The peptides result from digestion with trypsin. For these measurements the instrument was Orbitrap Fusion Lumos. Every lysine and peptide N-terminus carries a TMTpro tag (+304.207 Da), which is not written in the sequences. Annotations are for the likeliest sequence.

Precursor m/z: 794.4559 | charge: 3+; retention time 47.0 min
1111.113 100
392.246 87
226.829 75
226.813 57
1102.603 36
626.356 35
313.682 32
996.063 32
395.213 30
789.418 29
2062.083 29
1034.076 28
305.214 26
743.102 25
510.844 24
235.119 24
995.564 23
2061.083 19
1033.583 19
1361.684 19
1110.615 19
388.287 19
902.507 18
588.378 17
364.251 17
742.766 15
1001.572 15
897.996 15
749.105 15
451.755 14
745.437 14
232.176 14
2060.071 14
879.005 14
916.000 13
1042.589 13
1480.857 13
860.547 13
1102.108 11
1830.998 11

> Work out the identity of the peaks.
{"588.378": "y(2) +KH", "510.844": "y(3)²⁺ +K", "995.564": "y(11)²⁺", "392.246": "b(1) +S", "626.356": "b(3) +PH", "313.682": "b(3)²⁺", "789.418": "b(4) +Y", "395.213": "b(4)²⁺", "902.507": "b(5) +I", "451.755": "b(5)²⁺", "1001.572": "b(6) +V", "1361.684": "b(9) +MND", "364.251": "a(1)", "305.214": "intact tag", "996.063": "y(11)²⁺ 13C"}

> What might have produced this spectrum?
* SPHYIVMNDKKH (0.99)

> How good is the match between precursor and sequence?
Using the theoretical m/z of 794.4575, one obtains an error of -2.0 ppm.

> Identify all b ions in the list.
b1, b3, b4, b5, b6 and b9.